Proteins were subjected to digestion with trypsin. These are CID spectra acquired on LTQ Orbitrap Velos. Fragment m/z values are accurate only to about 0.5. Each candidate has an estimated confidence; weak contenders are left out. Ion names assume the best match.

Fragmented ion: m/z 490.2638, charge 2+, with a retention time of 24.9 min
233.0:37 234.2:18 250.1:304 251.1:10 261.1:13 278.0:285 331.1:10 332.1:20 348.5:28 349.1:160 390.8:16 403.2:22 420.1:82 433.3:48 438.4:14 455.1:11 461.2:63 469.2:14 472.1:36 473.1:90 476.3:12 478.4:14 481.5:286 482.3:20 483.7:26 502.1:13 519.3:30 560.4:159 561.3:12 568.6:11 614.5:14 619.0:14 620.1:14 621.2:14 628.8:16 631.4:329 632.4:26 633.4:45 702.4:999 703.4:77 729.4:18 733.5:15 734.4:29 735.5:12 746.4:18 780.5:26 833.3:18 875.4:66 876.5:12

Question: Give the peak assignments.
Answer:
m/z 250.1: a2
m/z 278.0: b2
m/z 332.1: b3-NH3
m/z 349.1: b3
m/z 403.2: b4-NH3
m/z 420.1: b4
m/z 433.3: y8^2+
m/z 461.2: y4
m/z 481.5: parent-H2O^2+
m/z 519.3: b5
m/z 560.4: y5
m/z 561.3: y5 isotope
m/z 631.4: y6
m/z 632.4: y6 isotope
m/z 633.4: b6
m/z 702.4: y7
m/z 703.4: y7 isotope

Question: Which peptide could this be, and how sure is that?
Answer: {"NYAAVNLSK": 0.99}

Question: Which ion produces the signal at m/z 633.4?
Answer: The identity of the m/z 633.4 peak is b6: the first 6 residues (NYAAVN), charge 1+.

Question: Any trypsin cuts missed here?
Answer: Zero.

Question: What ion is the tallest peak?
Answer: m/z 702.4 is assigned as y7, that is, the last 7 residues (AAVNLSK), charge 1+.

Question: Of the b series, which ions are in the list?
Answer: b2, b3, b4, b5 and b6.